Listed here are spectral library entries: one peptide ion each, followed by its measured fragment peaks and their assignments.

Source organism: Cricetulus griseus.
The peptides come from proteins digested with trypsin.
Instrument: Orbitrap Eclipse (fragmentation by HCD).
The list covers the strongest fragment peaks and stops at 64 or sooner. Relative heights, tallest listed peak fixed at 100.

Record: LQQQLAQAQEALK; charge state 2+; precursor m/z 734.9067
{186.123, 12}
{200.102, 10} (int. AQ)
{214.118, 12}
{214.154, 9} (a2)
{225.123, 22} (b2-NH3)
{239.113, 9}
{240.097, 19}
{242.149, 80} (b2)
{257.123, 32} (int. QQ)
{260.196, 12} (y2)
{325.182, 7}
{327.199, 5}
{329.142, 6} (int. AQE)
{331.234, 12} (y3)
{352.194, 6} (b3-H2O)
{353.181, 23} (b3-NH3)
{368.155, 18}
{370.208, 33} (b3)
{371.205, 6}
{387.234, 9}
{424.220, 14}
{437.197, 6}
{460.277, 13} (y4)
{481.241, 13} (b4-NH3)
{498.266, 18} (b4)
{552.275, 8}
{570.307, 5}
{571.300, 6}
{572.315, 22}
{588.329, 17} (y5)
{596.809, 5}
{605.330, 36} (y11-H2O 2+)
{611.351, 9} (b5)
{623.306, 6}
{641.321, 6}
{659.370, 45} (y6)
{669.359, 13} (y12-H2O 2+)
{682.371, 6}
{712.347, 6}
{717.384, 7}
{718.329, 5}
{728.408, 10}
{769.393, 6}
{770.403, 17} (y7-NH3)
{787.427, 42} (y7)
{841.426, 6}
{843.423, 9}
{858.465, 100} (y8)
{900.463, 6}
{914.476, 7}
{971.547, 63} (y9)
{973.541, 6}
{1015.514, 13}
{1081.555, 6}
{1082.581, 20} (y10-NH3)
{1099.605, 38} (y10)
{1101.595, 6}
{1144.557, 12}
{1193.604, 5}
{1209.653, 7} (y11-H2O)
{1210.641, 31} (y11-NH3)
{1212.622, 6}
{1227.666, 50} (y11)
{1257.641, 9}
Posterior probability: 0.99

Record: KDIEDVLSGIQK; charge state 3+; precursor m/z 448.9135
{141.101, 5}
{147.112, 19} (y1)
{149.023, 6}
{157.133, 9}
{165.054, 41}
{169.132, 22}
{173.128, 6}
{182.081, 52}
{183.149, 22}
{187.109, 7}
{189.066, 10}
{197.127, 24}
{201.123, 43}
{211.144, 18}
{227.103, 6} (b2-NH3)
{229.118, 12}
{232.142, 5}
{242.150, 5}
{242.184, 9}
{244.129, 9} (b2)
{246.180, 7}
{258.144, 11} (y2-NH3)
{262.139, 8}
{275.170, 5} (y2)
{326.172, 9}
{341.256, 7}
{345.223, 8}
{366.525, 5}
{392.238, 100}
{403.844, 5}
{410.286, 7}
{439.258, 6}
{445.276, 8} (y4)
{451.229, 6}
{458.308, 14}
{462.254, 12}
{467.778, 8}
{473.812, 5}
{474.316, 7}
{474.813, 9}
{486.261, 5} (b4)
{494.241, 5}
{503.250, 7}
{517.334, 6}
{522.253, 23}
{522.819, 7}
{523.316, 13}
{531.326, 16}
{531.826, 60}
{532.319, 60}
{561.326, 14}
{567.351, 9}
{581.364, 8}
{587.351, 55}
{601.281, 21} (b5)
{645.388, 13} (y6)
{669.310, 25}
{686.418, 44}
{700.340, 23} (b6)
{783.477, 22}
{819.547, 8}
{933.551, 12}
{934.552, 29}
{1062.641, 11}
Posterior probability: 0.99

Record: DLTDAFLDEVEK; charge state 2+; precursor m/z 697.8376
{147.112, 14} (y1)
{155.081, 11}
{157.134, 6}
{159.091, 15}
{161.092, 13}
{171.149, 14}
{173.092, 9}
{173.128, 11}
{191.119, 9} (int. AF-CO)
{200.103, 11}
{201.123, 100} (a2)
{211.144, 7}
{217.082, 16} (int. TD)
{219.112, 10} (int. AF)
{226.120, 13}
{229.117, 44} (b2)
{233.166, 7} (int. FL-CO)
{242.149, 28}
{243.080, 6}
{261.161, 8} (int. FL)
{268.166, 7}
{271.140, 27}
{272.122, 8}
{276.154, 9} (y2)
{284.162, 7}
{288.118, 8} (int. TDA)
{289.150, 12}
{330.166, 9} (b3)
{375.223, 12} (y3)
{389.149, 11}
{389.219, 11}
{414.188, 9}
{496.728, 10}
{499.195, 7}
{500.184, 12}
{516.226, 7} (b5)
{517.205, 12}
{585.250, 8}
{602.298, 9}
{613.269, 16}
{619.289, 15} (y5)
{630.297, 14}
{645.291, 7} (b6-H2O)
{688.833, 10} (precursor-H2O 2+)
{732.370, 30} (y6)
{752.905, 6}
{753.402, 9}
{809.951, 10}
{822.423, 9}
{827.373, 14}
{844.957, 7}
{845.375, 26}
{879.445, 47} (y7)
{880.992, 7}
{936.512, 13}
{945.503, 11}
{950.481, 30} (y8)
{974.426, 9}
{975.434, 19}
{992.451, 21}
{1065.504, 40} (y9)
{1081.634, 7}
{1166.558, 38} (y10)
{1197.620, 10}
Posterior probability: 0.99

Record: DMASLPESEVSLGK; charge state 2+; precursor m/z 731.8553
{150.776, 3}
{169.098, 3}
{171.076, 9}
{199.108, 4} (int. PE-CO)
{219.079, 32} (a2)
{227.102, 9} (int. PE)
{228.276, 4}
{244.164, 8}
{247.074, 36} (b2)
{298.140, 7}
{315.135, 3}
{316.146, 4}
{318.113, 16} (b3)
{323.206, 8}
{349.954, 3}
{369.173, 4}
{375.130, 4}
{387.132, 33} (b4-H2O)
{388.130, 6}
{404.252, 11} (y4)
{405.142, 16} (b4)
{423.658, 5}
{426.198, 4}
{432.164, 6}
{458.168, 5}
{469.241, 5}
{473.246, 10} (y9 2+)
{497.241, 5}
{500.214, 6} (b5-H2O)
{503.314, 6} (y5)
{503.666, 4}
{523.240, 4}
{542.242, 5} (int. PESEV)
{566.363, 31}
{629.273, 4} (int. PESEVS)
{652.183, 4}
{697.347, 3}
{703.850, 3}
{713.435, 5}
{719.392, 6} (y7)
{720.377, 4}
{742.363, 4}
{747.018, 4}
{749.244, 4}
{876.993, 7}
{945.482, 100} (y9)
{973.582, 6}
{1006.328, 14}
{1058.576, 9} (y10)
{1145.609, 17} (y11)
{1216.639, 6} (y12)
{1217.627, 7}
{1256.730, 14}
{1257.760, 11}
{1258.747, 5}
{1384.812, 5}
Posterior probability: 0.99

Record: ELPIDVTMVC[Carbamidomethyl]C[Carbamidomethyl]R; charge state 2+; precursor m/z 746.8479
{159.077, 11}
{159.092, 23}
{171.113, 19}
{173.128, 15}
{175.118, 17} (y1)
{183.149, 67}
{186.088, 10}
{187.089, 12}
{187.108, 9}
{197.128, 10}
{199.180, 13}
{201.123, 26}
{211.144, 24}
{215.140, 33} (a2)
{229.119, 23}
{235.093, 10}
{240.133, 15}
{242.149, 9}
{243.133, 17} (b2)
{258.106, 9}
{261.158, 8}
{274.102, 13}
{300.156, 10}
{326.171, 58} (int. PID)
{397.242, 11}
{407.265, 10}
{416.302, 8}
{425.237, 12} (int. PIDV)
{495.181, 21} (y3)
{517.279, 8}
{577.716, 30}
{594.248, 23} (y4)
{625.783, 57} (y10 2+)
{701.864, 15}
{725.287, 24} (y5)
{728.396, 10}
{737.349, 13}
{738.380, 14}
{775.394, 15}
{802.410, 14}
{826.332, 82} (y6)
{848.931, 11}
{849.447, 12}
{873.358, 9}
{875.386, 9}
{902.469, 14}
{905.468, 12}
{908.473, 8}
{925.396, 31} (y7)
{987.387, 13}
{1003.506, 23}
{1033.566, 11}
{1040.430, 100} (y8)
{1104.545, 29}
{1105.563, 18}
{1153.516, 23} (y9)
{1158.506, 13}
{1200.667, 15}
{1217.639, 11}
{1229.532, 17}
{1230.552, 10}
{1250.557, 41} (y10)
{1251.578, 12}
{1402.726, 13}
Posterior probability: 0.99